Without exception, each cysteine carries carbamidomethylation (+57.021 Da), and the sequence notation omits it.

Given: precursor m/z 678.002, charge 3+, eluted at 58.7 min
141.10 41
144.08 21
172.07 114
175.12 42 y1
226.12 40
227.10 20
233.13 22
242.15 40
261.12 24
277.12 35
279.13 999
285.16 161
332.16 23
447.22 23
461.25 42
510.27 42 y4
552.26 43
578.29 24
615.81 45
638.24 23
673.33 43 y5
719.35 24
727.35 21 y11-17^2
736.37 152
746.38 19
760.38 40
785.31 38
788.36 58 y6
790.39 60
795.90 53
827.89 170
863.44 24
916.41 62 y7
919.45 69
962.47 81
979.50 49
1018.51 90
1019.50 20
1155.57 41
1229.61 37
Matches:
  GDFELQIAK(gg)QDYYTAR (90%)
PTMs: a diglycine remnant of ubiquitin on K9
Theoretical neutral mass: 2030.9698 Da
Explained intensity: 9%
Backbone bonds with an ion: 5 of 15
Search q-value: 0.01
Taxon: Mus musculus
Neutral mass: 2030.984 Da
Stretches of unproven order: G1-K9, Y13-A15

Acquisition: The specimen is from Mus musculus. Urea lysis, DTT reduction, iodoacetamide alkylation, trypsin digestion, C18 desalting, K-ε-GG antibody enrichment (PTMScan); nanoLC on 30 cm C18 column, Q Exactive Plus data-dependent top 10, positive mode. The sample: material: macrophages; treatment: interleukin-4; extract: K-ε-GG ubiquitin remnant peptide enrichment. Enzyme: trypsin. Spectra were acquired by HCD fragmentation.